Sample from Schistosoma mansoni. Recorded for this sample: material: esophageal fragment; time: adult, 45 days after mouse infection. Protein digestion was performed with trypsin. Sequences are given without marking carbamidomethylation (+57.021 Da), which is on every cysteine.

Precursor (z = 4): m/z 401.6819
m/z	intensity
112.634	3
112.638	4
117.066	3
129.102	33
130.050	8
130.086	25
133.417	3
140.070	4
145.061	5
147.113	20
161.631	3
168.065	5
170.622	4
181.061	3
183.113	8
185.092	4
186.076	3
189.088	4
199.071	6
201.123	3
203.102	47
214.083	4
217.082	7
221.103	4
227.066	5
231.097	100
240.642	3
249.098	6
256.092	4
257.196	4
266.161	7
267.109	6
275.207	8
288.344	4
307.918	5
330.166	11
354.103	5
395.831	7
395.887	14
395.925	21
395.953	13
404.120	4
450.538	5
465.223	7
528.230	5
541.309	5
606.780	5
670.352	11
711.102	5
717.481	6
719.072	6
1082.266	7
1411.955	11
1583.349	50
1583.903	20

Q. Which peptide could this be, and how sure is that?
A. TEVTDEDGSEEHKK [high]

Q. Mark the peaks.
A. 117.066: GS-CO internal, 129.102: y1-H2O+, 130.086: y1-NH3+, 145.061: GS internal, 147.113: y1+, 183.113: VT-H2O internal, 189.088: TD-CO internal, 199.071: TD-H2O internal, 201.123: VT internal, 203.102: a2+, 217.082: TD internal, 231.097: b2+, 249.098: EH-H2O internal, 257.196: y2-H2O+, 266.161: HK internal, 267.109: EH internal, 275.207: y2+, 330.166: b3+, 465.223: y8++, 528.230: b5-H2O+, 541.309: y4+, 670.352: y5+